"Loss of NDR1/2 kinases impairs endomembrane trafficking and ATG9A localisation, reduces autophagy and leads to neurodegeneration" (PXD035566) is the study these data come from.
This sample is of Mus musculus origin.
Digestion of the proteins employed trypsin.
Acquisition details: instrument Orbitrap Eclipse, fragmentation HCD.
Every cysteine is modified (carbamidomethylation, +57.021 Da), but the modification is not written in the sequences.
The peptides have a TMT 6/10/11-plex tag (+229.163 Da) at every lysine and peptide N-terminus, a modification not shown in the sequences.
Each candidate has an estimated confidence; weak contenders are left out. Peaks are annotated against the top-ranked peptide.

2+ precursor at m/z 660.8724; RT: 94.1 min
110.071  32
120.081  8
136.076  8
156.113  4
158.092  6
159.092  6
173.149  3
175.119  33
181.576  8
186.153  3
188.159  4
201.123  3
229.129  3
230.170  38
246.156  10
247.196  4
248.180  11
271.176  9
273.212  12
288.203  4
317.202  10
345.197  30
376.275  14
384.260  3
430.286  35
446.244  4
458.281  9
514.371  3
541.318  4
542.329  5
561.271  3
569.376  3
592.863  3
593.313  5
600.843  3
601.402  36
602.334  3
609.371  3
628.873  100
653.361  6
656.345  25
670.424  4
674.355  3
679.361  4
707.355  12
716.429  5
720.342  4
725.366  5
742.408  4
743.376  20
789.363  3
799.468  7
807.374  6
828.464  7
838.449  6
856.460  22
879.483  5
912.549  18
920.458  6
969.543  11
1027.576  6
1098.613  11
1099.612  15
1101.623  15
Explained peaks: 175.12 [y1]; 288.20 [y2]; 514.37 [y4]; 601.40 [y5]; 716.43 [y6]; 345.20 [b1]; 458.28 [b2]; 720.34 [b4]; 807.37 [b5]; 920.46 [b6]; 158.09 [y1-NH3]; 271.18 [y2-NH3]; 384.26 [y3-NH3]; 799.47 [y7-CH4SO]; 912.55 [y8-CH4SO]; 541.32 [b3-CH4SO]; 656.35 [b4-CH4SO]; 743.38 [b5-CH4SO]; 789.36 [b5-H2O]; 856.46 [b6-CH4SO]; 969.54 [b7-CH4SO]; 317.20 [a1]; 430.29 [a2]; 628.87 [precursor-CH4SO++]; 230.17 [cleaved tag]
Likeliest peptide: DIM(+15.99)DSLILR
Confidence: firm
Close rivals: none in contention
Chemical formula: C54[13C]4H102N13[15N]O18S
Calculated monoisotopic mass: 1319.7322 Da
Error: -1.5 ppm
Matched intensity: 63%
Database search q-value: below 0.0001
From protein: Leucine-rich repeat-containing protein 47 (Lrrc47, Q505F5)
Species: Mus musculus
Neutral mass: 1319.730 Da